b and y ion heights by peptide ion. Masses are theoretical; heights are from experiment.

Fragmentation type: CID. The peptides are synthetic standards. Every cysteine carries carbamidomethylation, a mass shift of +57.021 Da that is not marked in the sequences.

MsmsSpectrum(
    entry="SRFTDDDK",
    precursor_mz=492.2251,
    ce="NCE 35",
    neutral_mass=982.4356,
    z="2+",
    ions={
    147.113: (5, "y1"),
    244.140: (5, "b2"),
    262.140: (48, "y2"),
    297.124: (1, "y5^2+"),
    304.145: (1, "b5^2+"),
    370.659: (1, "y6^2+"),
    377.167: (21, "y3"),
    391.209: (1, "b3"),
    419.172: (1, "b7^2+"),
    593.241: (1, "y5"),
    607.283: (34, "b5"),
    722.310: (100, "b6"),
    740.310: (4, "y6"),
    837.337: (26, "b7"),
    896.411: (1, "y7")
}
)

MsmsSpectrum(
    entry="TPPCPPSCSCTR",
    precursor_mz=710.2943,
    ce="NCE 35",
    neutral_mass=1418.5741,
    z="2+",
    ions={
    199.108: (1, "b2"),
    276.167: (1, "y2"),
    296.160: (2, "b3"),
    385.650: (1, "y6^2+"),
    434.176: (1, "y7^2+"),
    436.197: (1, "y3"),
    456.191: (27, "b4"),
    482.702: (35, "y8^2+"),
    523.229: (2, "y4"),
    553.244: (2, "b5"),
    562.718: (5, "y9^2+"),
    611.244: (77, "y10^2+"),
    650.297: (1, "b6"),
    659.771: (79, "y11^2+"),
    683.260: (6, "y5"),
    737.329: (1, "b7"),
    770.292: (1, "y6"),
    867.345: (8, "y7"),
    897.359: (1, "b8"),
    964.398: (100, "y8"),
    984.391: (1, "b9"),
    1124.428: (9, "y9"),
    1144.422: (1, "b10"),
    1221.481: (52, "y10"),
    1245.470: (1, "b11")
}
)

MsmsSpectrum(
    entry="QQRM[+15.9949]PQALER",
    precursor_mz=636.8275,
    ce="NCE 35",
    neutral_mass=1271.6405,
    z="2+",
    ions={
    257.124: (13, "b2"),
    304.162: (16, "y2"),
    329.160: (5, "b5^2+"),
    357.201: (6, "y6^2+"),
    393.190: (1, "b6^2+"),
    413.226: (26, "b3"),
    417.246: (16, "y3"),
    428.708: (9, "b7^2+"),
    430.718: (8, "y7^2+"),
    485.250: (8, "b8^2+"),
    488.283: (29, "y4"),
    508.769: (46, "y8^2+"),
    549.772: (19, "b9^2+"),
    560.261: (28, "b4"),
    616.341: (32, "y5"),
    657.314: (3, "b5"),
    713.394: (74, "y6"),
    785.372: (14, "b6"),
    856.409: (17, "b7"),
    860.429: (30, "y7"),
    969.493: (7, "b8"),
    1016.531: (6, "y8"),
    1098.536: (100, "b9"),
    1144.589: (1, "y9")
}
)